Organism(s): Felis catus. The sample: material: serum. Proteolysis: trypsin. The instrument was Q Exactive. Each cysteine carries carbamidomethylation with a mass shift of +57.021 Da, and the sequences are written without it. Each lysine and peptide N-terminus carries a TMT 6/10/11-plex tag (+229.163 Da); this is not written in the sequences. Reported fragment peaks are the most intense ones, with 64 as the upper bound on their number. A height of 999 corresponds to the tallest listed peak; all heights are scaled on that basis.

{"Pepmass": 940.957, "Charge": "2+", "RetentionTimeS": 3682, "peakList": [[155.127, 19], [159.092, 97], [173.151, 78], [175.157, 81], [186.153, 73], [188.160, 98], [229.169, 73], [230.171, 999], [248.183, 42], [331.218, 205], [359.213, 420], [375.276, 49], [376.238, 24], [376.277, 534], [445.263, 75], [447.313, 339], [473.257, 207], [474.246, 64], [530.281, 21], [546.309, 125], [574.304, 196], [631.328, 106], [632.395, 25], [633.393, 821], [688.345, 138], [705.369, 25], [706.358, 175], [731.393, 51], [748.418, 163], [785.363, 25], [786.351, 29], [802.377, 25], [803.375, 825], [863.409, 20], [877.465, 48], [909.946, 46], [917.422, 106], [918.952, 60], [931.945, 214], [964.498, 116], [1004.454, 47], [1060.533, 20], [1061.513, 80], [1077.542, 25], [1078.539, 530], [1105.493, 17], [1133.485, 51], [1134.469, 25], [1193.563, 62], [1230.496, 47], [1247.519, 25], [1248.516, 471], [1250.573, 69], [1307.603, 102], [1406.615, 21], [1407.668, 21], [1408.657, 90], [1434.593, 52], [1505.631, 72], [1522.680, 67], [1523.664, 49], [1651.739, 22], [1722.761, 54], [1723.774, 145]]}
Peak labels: 376.277 [y1 +K]; 447.313 [y2 +A]; 633.393 [y3 +W]; 748.418 [y4 +D]; 877.465 [y5 +E]; 964.498 [y6 +S]; 1078.539 [y7 +N]; 1193.563 [y8 +N[+0.9840]]; 1250.573 [y9 +G]; 1307.603 [y10 +G]; 1408.657 [y11 +T]; 1522.680 [y12 +N]; 359.213 [b1 +E]; 473.257 [b2 +N]; 574.304 [b3 +T]; 631.328 [b4 +G]; 688.345 [b5 +G]; 803.375 [b6 +N[+0.9840]]; 917.422 [b7 +N]; 1004.454 [b8 +S]; 1133.485 [b9 +E]; 1248.516 [b10 +D]; 1434.593 [b11 +W]; 1505.631 [b12 +A]; 731.393 [y4-NH3]; 1060.533 [y7-H2O]; 1061.513 [y7-NH3]; 785.363 [b6-H2O]; 786.351 [b6-NH3]; 1230.496 [b10-H2O]; 331.218 [a1]; 445.263 [a2]; 546.309 [a3]; 1105.493 [a9]; 931.945 [precursor-H2O^2]; 159.092 [imm(W)]; 230.171 [whole tag]
Candidate peptides:
1. ENTGGN[+0.9840]NSEDWAK | 99%
Modified residues: deamidation on N6; Elemental formula: C73[13C]8H123N19[15N]2O30; Explained intensity: 85%; Bond coverage: 12 of 12; Taxon: Felis catus; Observed mass: 1879.899 Da; Order not shown by the fragments: none